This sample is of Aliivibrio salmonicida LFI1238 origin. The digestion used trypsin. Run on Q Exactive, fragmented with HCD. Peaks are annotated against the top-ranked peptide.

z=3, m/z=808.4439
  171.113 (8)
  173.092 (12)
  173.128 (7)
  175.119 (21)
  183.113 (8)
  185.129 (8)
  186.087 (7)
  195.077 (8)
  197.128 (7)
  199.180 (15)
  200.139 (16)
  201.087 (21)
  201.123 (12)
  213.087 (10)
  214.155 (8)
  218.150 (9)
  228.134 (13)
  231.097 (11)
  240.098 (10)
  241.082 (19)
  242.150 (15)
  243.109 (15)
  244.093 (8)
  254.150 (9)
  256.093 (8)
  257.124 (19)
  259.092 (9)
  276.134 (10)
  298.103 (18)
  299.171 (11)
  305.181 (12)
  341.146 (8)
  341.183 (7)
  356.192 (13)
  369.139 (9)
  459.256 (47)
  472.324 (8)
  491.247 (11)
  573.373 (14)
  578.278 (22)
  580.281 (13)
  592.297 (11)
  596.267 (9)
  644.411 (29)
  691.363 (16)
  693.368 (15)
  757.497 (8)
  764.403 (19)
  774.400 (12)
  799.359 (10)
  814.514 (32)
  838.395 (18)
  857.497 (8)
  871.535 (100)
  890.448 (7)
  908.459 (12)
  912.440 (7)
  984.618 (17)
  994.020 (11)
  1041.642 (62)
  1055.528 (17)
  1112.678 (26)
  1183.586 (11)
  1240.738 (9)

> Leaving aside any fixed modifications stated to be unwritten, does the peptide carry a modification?
Modifications to report: none.

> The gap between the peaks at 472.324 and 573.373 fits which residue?
The separation is 101.049, consistent with threonine (T) at residue mass 101.048.

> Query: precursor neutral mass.
Take the m/z, subtract 1.00728, multiply what remains by 3, and you get 2422.310 Da.

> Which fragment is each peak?
y1 at 175.119 | y4 at 472.324 | y5 at 573.373 | y6 at 644.411 | y7 at 757.497 | y8 at 814.514 | y9 at 871.535 | y10 at 984.618 | y11 at 1041.642 | y12 at 1112.678 | y13 at 1240.738 | b2 at 201.123 | b5 at 580.281 | b6 at 693.368 | b7 at 764.403 | b9 at 908.459 | b10 at 1055.528 | b11 at 1183.586 | b11^2 at 592.297 | b2-18 at 183.113 | a2 at 173.128 | GL internal at 171.113 | AT internal at 173.092 | LA internal at 185.129 | NL-28 internal at 200.139 | NL internal at 228.134 | AGL internal at 242.150 | QQ internal at 257.124 | FQ internal at 276.134 | NLA internal at 299.171

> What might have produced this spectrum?
LSQHNLASGFQQAGLGGLATALLR
Est. probability: 99%
Other candidates: -
Likely co-fragmented peptide: AEAGDVANAILDGTDAVM(ox)LSGESAK, charge 3, m/z 807.72; its peaks: b2 at 201.087 | y2 at 218.150 | y3 at 305.181 | y5 at 491.247 | y6 at 578.278 | y7 at 691.363 | b9 at 799.359 | y8 at 838.395 | b10 at 912.440